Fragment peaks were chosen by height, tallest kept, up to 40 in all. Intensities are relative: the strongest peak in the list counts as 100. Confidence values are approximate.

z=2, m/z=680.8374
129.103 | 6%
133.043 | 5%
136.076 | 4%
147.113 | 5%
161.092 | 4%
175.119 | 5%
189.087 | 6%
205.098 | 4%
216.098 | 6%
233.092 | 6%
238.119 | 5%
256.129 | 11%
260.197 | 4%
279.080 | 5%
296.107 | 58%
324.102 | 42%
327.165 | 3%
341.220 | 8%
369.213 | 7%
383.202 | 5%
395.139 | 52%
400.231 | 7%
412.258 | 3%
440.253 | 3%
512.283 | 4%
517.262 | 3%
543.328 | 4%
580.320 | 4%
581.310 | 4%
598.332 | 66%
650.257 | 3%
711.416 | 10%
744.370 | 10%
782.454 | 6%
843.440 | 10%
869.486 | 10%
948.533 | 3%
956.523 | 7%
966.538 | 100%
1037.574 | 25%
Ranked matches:
1. C(cam)YAPSAIPTPQR (confident)
Modifications: carbamidomethylation on C1; Molecular formula: C59H93N17O18S; Share of listed intensity explained: 81%; Protein match: Proline and serine-rich protein 1 (PROSER1, Q86XN7); Protein's organism: Homo sapiens; Measured neutral mass: 1359.660 Da; Order taken from the database: C1-Y2, P8-T9, P10-Q11
Fragment ions: 133.043 is a1 | 136.076 is imm. Y | 175.119 is y1 | 238.119 is internal APS-H2O | 256.129 is internal APS | 296.107 is a2 | 324.102 is b2 | 327.165 is internal TPQ | 369.213 is internal PSAI | 383.202 is y3-NH3 | 395.139 is b3 | 400.231 is y3 | 580.320 is y5-H2O | 581.310 is y5-NH3 | 598.332 is y5 | 650.257 is b6 | 711.416 is y6 | 782.454 is y7 | 869.486 is y8 | 948.533 is y9-H2O | 966.538 is y9 | 1037.574 is y10

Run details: The sample under study is from Homo sapiens. Conditions of this sample: strain: HEK293T; material: cells; method: Q Exactive, data-dependent MS/MS. The sample was digested using trypsin. Precursor fragmentation: HCD.